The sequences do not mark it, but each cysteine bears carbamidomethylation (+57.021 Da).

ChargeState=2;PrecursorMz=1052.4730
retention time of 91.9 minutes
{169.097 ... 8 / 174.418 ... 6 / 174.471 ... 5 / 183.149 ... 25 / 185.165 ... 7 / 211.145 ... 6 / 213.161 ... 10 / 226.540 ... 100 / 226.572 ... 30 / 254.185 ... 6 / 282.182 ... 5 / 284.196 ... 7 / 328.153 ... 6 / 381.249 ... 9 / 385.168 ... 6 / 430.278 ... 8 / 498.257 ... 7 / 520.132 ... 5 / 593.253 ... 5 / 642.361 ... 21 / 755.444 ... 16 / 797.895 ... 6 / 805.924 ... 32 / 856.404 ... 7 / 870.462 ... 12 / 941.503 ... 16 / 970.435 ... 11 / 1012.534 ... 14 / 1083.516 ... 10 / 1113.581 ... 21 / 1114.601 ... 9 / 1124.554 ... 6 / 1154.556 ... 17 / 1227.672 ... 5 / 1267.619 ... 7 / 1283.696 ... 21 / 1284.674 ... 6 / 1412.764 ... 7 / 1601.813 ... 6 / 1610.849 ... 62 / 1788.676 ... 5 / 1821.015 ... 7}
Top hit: GFCDDELIAITNENSMFK
Match confidence: 60%
Lower-ranked matches: none of these 40%
Precursor neutral mass: 2102.931 Da
Annotation: 970.435 = y8; 1083.516 = y9; 1154.556 = y10; 1267.619 = y11

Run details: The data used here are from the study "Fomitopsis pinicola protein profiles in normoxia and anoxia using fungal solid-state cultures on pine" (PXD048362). The sample was taken from Fomitopsis pinicola. Protease used: trypsin. Spectra were acquired on Orbitrap Exploris 480.